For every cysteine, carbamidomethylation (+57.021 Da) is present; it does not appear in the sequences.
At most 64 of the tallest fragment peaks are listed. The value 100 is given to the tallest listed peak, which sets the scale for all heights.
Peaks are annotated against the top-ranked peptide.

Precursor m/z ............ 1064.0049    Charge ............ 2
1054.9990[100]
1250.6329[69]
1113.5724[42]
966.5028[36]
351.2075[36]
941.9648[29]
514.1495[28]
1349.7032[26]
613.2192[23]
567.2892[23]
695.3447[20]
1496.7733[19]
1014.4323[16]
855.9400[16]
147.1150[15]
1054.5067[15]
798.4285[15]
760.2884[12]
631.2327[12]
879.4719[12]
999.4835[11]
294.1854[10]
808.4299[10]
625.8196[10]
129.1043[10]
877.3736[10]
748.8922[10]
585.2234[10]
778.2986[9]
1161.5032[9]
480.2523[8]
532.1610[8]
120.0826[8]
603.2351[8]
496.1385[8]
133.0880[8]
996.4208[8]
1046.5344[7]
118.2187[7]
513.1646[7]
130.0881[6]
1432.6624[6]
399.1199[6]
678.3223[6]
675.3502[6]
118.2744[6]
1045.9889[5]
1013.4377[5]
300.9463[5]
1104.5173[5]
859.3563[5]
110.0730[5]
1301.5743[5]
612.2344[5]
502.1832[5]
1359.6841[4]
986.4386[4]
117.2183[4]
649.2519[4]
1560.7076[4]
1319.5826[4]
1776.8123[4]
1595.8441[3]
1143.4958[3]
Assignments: y(1) at 147.12; y(2) at 294.19; y(3) at 351.21; y(4) at 480.25; y(5) at 567.29; y(6) at 695.34; y(7) at 808.43; y(8) at 879.47; y(9) at 966.50; y(10) at 1113.57; y(11) at 1250.63; y(11)^2 at 625.82; y(12) at 1349.70; y(12)^2 at 675.35; y(13) at 1496.77; y(13)^2 at 748.89; y(14) at 1595.84; y(14)^2 at 798.43; y(15)^2 at 855.94; y(17)^2 at 941.96; y(18)^2 at 999.48; b(5) at 532.16; b(6) at 631.23; b(7) at 778.30; b(8) at 877.37; b(9) at 1014.43; b(10) at 1161.50; b(12) at 1319.58; b(13) at 1432.66; b(14) at 1560.71; b(16) at 1776.81; y(1)-18 at 129.10; y(1)-17 at 130.09; y(6)-17 at 678.32; b(4)-18 at 399.12; b(5)-18 at 514.15; b(6)-18 at 613.22; b(7)-18 at 760.29; b(8)-18 at 859.36; b(9)-18 at 996.42; b(10)-18 at 1143.50; b(12)-18 at 1301.57; a(6) at 603.24; a(9) at 986.44; precursor-18^2 at 1055.00; imm(H) at 110.07; imm(F) at 120.08
Proposed sequence: EN(+0.98)GDDVFVHFSAIQSEGFK - 99%
PTMs: deamidation on N2 | Chemical formula: C95H135N23O33 | Calculated mass: 2125.9593 Da | Explained intensity: 87% | Backbone bonds with an ion: 17 of 18 | From protein: Cold-shock protein (cspC, A0A1D2L855) | Residues whose order the peaks leave open: G3-D4

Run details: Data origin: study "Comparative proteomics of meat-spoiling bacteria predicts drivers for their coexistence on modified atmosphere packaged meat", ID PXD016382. The sample: material: bacterial cells; medium: meat simulation medium; time: exponential growth phase. enzyme=trypsin. Instrument: Q Exactive HF-X; fragmentation: HCD.